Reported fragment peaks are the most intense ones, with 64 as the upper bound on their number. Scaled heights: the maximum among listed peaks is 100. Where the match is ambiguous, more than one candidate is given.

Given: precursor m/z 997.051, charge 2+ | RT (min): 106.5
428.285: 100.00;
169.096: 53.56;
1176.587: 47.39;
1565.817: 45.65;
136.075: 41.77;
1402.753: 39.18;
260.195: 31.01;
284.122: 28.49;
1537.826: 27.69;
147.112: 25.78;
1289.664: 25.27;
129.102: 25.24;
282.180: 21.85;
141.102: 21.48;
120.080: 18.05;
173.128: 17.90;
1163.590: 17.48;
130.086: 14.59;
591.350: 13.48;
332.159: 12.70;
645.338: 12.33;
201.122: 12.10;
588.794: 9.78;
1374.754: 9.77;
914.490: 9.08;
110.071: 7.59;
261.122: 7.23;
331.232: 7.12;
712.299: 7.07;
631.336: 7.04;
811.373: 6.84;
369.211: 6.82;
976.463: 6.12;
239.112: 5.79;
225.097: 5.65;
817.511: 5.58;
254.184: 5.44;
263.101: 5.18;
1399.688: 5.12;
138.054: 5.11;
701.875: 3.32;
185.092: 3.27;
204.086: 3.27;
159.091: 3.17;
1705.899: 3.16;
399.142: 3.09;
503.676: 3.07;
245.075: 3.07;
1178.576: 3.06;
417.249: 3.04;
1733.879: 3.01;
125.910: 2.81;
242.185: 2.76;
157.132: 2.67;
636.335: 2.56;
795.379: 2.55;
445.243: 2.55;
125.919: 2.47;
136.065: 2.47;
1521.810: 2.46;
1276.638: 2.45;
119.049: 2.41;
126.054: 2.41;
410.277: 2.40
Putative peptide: SLSIDRLEFDLLYPAIK
Reliability: 99%
Monoisotopic mass: 1992.0932 Da; Share of listed intensity explained: 80%; Backbone bonds with an ion: 9 of 16; Measured neutral mass: 1992.087 Da; Order not fixed by the main ion series: S1-L2, S3-E8, F9-D10
Matched peaks: 428.285 is y4; 169.096 is int PA; 1176.587 is b10; 1565.817 is b13; 136.075 is immonium Y; 1402.753 is b12; 260.195 is y2; 1537.826 is a13; 147.112 is y1; 1289.664 is b11; 129.102 is y1-H2O; 282.180 is int PAI; 141.102 is int PA-CO; 120.080 is immonium F; 173.128 is a2; 130.086 is y1-NH3; 591.350 is y5; 332.159 is int YPA; 645.338 is b11++; 201.122 is b2; 588.794 is b10++; 1374.754 is a12; 914.490 is b8; 261.122 is int YP; 331.232 is y3; 817.511 is y7; 263.101 is int FD; 701.875 is b12++; 242.185 is y2-H2O; 636.335 is b11-H2O++; 445.243 is int LYPA; 410.277 is y4-H2O

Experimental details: Species listed for the study: Mycobacterium tuberculosis and Homo sapiens. Conditions of this sample: extract: FASP tryptic digest. Proteins were subjected to digestion with trypsin. The measurements used Q Exactive as the mass spectrometer and HCD for fragmentation.